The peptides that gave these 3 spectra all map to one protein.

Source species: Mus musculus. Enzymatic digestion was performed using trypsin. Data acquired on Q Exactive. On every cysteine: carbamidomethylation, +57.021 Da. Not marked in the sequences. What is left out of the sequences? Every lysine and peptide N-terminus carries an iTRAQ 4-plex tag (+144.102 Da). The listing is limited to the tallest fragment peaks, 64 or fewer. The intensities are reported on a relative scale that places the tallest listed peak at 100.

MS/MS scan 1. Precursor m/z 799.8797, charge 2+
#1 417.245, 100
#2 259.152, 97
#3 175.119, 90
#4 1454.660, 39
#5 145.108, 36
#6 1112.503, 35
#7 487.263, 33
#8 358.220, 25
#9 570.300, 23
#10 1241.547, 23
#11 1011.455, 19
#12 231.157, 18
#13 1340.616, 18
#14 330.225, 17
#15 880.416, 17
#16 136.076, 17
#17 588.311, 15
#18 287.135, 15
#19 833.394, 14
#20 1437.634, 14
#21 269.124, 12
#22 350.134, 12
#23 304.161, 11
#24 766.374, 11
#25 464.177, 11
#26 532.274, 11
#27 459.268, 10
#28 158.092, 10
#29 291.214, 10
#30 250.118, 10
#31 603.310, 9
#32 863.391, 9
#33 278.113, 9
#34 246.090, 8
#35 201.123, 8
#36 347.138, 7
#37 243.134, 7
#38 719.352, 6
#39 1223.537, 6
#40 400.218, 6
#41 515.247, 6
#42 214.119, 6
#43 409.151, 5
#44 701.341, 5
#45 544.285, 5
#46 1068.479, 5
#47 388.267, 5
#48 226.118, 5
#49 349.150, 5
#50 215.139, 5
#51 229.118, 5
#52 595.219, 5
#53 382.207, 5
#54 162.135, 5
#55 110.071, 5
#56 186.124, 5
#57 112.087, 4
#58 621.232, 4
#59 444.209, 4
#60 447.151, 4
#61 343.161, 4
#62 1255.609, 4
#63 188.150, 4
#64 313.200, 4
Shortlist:
1. NVETMNYADIER [firm, 99%]
Peaks accounted for: 112.087 = immonium R-NH3, 136.076 = immonium Y, 145.108 = cleaved tag, 158.092 = y1-NH3, 175.119 = y1, 201.123 = int(VE-CO), 215.139 = int(IE-CO), 229.118 = int(VE), 231.157 = a1, 243.134 = int(IE), 246.090 = int(MN), 250.118 = int(NY-CO), 259.152 = b1, 278.113 = int(NY), 287.135 = y2-NH3, 304.161 = y2, 330.225 = a2, 347.138 = int(TMN), 349.150 = int(NYA), 350.134 = int(YAD), 358.220 = b2, 400.218 = y3-NH3, 409.151 = int(MNY), 417.245 = y3, 459.268 = a3, 464.177 = int(NYAD), 487.263 = b3, 515.247 = y4-NH3, 532.274 = y4, 570.300 = b4-H2O, 588.311 = b4, 603.310 = y5, 701.341 = b5-H2O, 719.352 = b5, 766.374 = y6, 833.394 = b6, 863.391 = y7-NH3, 880.416 = y7, 1011.455 = y8, 1112.503 = y9, 1223.537 = y10-H2O, 1241.547 = y10, 1340.616 = y11

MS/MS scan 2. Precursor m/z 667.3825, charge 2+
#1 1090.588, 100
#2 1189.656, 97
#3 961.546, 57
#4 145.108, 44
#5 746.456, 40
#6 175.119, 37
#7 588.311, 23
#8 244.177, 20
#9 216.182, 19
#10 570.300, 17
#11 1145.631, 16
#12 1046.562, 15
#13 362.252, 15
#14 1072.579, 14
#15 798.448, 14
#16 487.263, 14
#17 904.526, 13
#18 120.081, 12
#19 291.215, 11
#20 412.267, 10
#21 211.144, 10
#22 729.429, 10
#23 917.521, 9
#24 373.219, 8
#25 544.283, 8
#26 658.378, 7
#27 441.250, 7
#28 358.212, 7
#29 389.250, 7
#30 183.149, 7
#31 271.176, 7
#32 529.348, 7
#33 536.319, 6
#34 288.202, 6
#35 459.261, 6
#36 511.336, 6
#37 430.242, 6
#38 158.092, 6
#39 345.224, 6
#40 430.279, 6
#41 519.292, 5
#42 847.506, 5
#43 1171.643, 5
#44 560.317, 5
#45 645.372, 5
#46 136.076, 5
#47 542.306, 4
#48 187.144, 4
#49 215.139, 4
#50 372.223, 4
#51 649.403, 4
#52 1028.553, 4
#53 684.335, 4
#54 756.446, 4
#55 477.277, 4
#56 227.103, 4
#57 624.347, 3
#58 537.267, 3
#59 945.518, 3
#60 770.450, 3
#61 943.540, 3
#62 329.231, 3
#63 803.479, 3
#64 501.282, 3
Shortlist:
1. VEGGTPLFTLR [firm, 99%]
Peaks accounted for: 120.081 = immonium F, 145.108 = cleaved tag, 158.092 = y1-NH3, 175.119 = y1, 183.149 = int(PL-CO), 187.144 = int(TL-CO), 211.144 = int(PL), 215.139 = int(TL), 216.182 = a1, 244.177 = b1, 271.176 = y2-NH3, 288.202 = y2, 345.224 = a2, 358.212 = int(PLF), 372.223 = y3-NH3, 373.219 = b2, 389.250 = y3, 430.242 = b3, 459.261 = int(TPLF), 487.263 = b4, 519.292 = y4-NH3, 536.319 = y4, 560.317 = a5, 570.300 = b5-H2O, 588.311 = b5, 649.403 = y5, 658.378 = p-H2O++, 729.429 = y6-NH3, 746.456 = y6, 770.450 = a7, 798.448 = b7, 847.506 = y7, 904.526 = y8, 917.521 = a8, 943.540 = y9-H2O, 945.518 = b8, 961.546 = y9, 1028.553 = b9-H2O, 1046.562 = b9, 1072.579 = y10-H2O, 1090.588 = y10

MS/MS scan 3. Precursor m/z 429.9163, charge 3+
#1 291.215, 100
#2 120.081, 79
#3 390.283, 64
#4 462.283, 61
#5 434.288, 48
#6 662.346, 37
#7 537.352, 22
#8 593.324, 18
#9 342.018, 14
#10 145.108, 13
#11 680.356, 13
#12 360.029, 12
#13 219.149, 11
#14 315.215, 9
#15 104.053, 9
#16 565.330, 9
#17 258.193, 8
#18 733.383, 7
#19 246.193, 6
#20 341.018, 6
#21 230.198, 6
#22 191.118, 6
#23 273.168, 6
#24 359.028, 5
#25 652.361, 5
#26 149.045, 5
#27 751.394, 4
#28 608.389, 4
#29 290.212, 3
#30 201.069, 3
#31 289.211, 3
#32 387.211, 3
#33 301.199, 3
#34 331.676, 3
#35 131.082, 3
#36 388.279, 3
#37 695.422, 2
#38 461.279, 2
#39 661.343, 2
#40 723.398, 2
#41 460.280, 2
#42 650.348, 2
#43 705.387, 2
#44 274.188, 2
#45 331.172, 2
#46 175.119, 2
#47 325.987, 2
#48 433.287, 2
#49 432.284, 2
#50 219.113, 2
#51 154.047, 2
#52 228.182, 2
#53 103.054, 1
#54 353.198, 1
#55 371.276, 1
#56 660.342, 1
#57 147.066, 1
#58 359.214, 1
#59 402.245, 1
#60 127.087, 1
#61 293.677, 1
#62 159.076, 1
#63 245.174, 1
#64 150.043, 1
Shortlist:
1. LGFMSAFVK [firm, 99%]
Peaks accounted for: 104.053 = immonium M, 120.081 = immonium F, 131.082 = int(SA-CO), 145.108 = cleaved tag, 159.076 = int(SA), 191.118 = int(AF-CO), 219.113 = int(AF), 230.198 = a1, 258.193 = b1, 274.188 = y1-NH3, 291.215 = y1, 315.215 = b2, 390.283 = y2, 434.288 = a3, 462.283 = b3, 537.352 = y3, 565.330 = a4, 593.324 = b4, 608.389 = y4, 652.361 = a5, 662.346 = b5-H2O, 680.356 = b5, 695.422 = y5, 723.398 = a6, 733.383 = b6-H2O, 751.394 = b6

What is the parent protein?
Dihydrolipoyllysine-residue succinyltransferase component of 2-oxoglutarate dehydrogenase complex, mitochondrial (Dlst, Q9D2G2).

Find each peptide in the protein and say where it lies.
VEGGTPLFTLR (135-145), LGFMSAFVK (279-287), NVETMNYADIER (335-346).

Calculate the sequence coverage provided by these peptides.
They cover 7% of the protein, 32 of its 454 residues.